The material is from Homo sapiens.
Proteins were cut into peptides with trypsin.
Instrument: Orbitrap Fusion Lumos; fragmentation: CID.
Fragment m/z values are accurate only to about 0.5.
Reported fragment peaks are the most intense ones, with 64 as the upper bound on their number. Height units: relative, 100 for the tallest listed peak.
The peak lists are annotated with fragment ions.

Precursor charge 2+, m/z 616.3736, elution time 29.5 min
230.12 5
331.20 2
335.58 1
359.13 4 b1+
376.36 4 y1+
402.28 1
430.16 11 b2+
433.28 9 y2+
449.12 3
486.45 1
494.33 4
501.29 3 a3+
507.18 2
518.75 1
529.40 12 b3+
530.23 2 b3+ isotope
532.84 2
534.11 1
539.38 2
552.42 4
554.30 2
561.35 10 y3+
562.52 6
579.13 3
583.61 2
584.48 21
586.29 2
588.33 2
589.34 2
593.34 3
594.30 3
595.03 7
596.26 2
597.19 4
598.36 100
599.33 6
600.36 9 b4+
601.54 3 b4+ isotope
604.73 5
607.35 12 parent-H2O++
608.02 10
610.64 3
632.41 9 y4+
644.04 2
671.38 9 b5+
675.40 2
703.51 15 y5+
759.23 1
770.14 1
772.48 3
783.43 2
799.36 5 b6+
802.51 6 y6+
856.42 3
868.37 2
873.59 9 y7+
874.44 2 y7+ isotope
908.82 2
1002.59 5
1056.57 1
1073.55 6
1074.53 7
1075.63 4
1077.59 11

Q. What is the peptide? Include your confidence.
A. [TMT6plex]-EAVAAQGK[TMT6plex] (very strong)

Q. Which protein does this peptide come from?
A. Phosphoglycerate mutase 2 (PGAM2, P15259), residues 244 to 251; the same sequence is also encoded elsewhere (other genes: 2).

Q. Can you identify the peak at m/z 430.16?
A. The peak at m/z 430.16 belongs to b2+, i.e. the first 2 residues (EA), charge 1+.